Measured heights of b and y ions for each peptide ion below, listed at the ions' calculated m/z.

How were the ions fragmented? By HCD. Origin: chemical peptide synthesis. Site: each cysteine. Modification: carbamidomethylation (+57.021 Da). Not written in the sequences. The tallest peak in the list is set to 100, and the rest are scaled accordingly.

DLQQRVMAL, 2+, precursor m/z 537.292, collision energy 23
871.445,"100.0" (b7)
203.139,"73.0" (y2)
942.483,"60.0" (b8)
471.745,"53.0" (b8^2)
132.102,"51.0" (y1)
740.405,"51.0" (b6)
845.466,"41.0" (y7)
717.408,"40.0" (y6)
423.237,"33.0" (y7^2)
229.118,"20.0" (b2)
436.226,"16.0" (b7^2)
589.349,"14.0" (y5)
370.706,"13.0" (b6^2)
641.337,"13.0" (b5)
334.180,"11.0" (y3)
357.177,"11.0" (b3)

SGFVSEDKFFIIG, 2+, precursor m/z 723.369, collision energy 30
1144.531,"100.0" (b10)
292.129,"82.0" (b3)
189.123,"75.0" (y2)
1257.615,"61.0" (b11)
997.463,"53.0" (b9)
1055.541,"24.0" (y9)
391.198,"17.0" (b4)
607.272,"13.0" (b6)
651.342,"13.0" (y11^2)
850.394,"11.0" (b8)
722.299,"10.0" (b7)
839.466,"10.0" (y7)
302.207,"8.0" (y3)
572.769,"7.0" (b10^2)
968.509,"7.0" (y8)

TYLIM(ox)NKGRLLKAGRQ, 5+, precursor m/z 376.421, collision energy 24
500.965,"100.0" (y13^3)
463.270,"69.0" (y12^3)
538.659,"33.0" (y14^3)
431.236,"11.0" (y4)
265.118,"9.0" (b2)
499.815,"8.0" (y9^2)
620.883,"8.0" (y11^2)
414.258,"7.0" (y11^3)
360.199,"5.0" (y3)
694.401,"4.0" (y12^2)
216.122,"3.0" (y4^2)
559.331,"3.0" (y5)
563.862,"3.0" (y10^2)
147.076,"1.0" (y1)
280.169,"1.0" (y5^2)
333.545,"1.0" (y9^3)
491.286,"1.0" (b4)

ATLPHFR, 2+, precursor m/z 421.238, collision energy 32
556.299,"100.0" (y4)
278.653,"39.0" (y4^2)
459.246,"17.0" (y3)
669.383,"14.0" (y5)
173.092,"13.0" (b2)
322.187,"11.0" (y2)
175.119,"8.0" (y1)
335.195,"3.0" (y5^2)
770.431,"3.0" (y6)

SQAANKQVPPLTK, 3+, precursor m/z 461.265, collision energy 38
555.350,"100.0" (y5)
216.098,"32.0" (b2)
458.297,"30.0" (y4)
248.160,"27.0" (y2)
147.113,"12.0" (y1)
728.369,"12.0" (b7)
278.179,"11.0" (y5^2)
654.419,"11.0" (y6)
287.135,"9.0" (b3)
361.245,"5.0" (y3)
600.310,"3.0" (b6)
358.172,"2.0" (b4)
455.790,"2.0" (y8^2)
472.215,"2.0" (b5)
782.477,"2.0" (y7)
910.572,"2.0" (y8)

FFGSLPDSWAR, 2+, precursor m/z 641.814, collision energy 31
731.347,"100.0" (y6)
988.485,"72.0" (y9)
519.267,"25.0" (y4)
295.144,"23.0" (b2)
844.431,"13.0" (y7)
931.463,"10.0" (y8)
352.166,"9.0" (b3)
366.177,"7.0" (y6^2)
175.119,"6.0" (y1)
439.198,"6.0" (b4)
1135.553,"6.0" (y10)
634.294,"3.0" (y5)
246.156,"2.0" (y2)
432.235,"2.0" (y3)
422.719,"1.0" (y7^2)

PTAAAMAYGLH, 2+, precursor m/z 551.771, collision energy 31
156.077,"100.0" (y1)
269.161,"26.0" (y2)
904.435,"5.0" (y9)
199.108,"4.0" (b2)
762.360,"4.0" (y7)
1005.482,"4.0" (y10)
326.182,"3.0" (y3)
341.182,"3.0" (b4)
489.246,"3.0" (y4)
560.283,"3.0" (y5)
691.323,"3.0" (y6)
833.397,"3.0" (y8)
270.145,"2.0" (b3)
412.219,"1.0" (b5)

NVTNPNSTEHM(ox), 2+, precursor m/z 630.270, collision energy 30
831.330,"100.0" (y7)
1046.421,"65.0" (y9)
214.119,"59.0" (b2)
416.169,"29.0" (y7^2)
945.373,"27.0" (y8)
303.112,"18.0" (y2)
315.166,"16.0" (b3)
620.234,"9.0" (y5)
533.202,"8.0" (y4)
734.277,"8.0" (y6)
429.209,"5.0" (b4)
473.190,"5.0" (y8^2)
432.155,"4.0" (y3)
166.053,"3.0" (y1)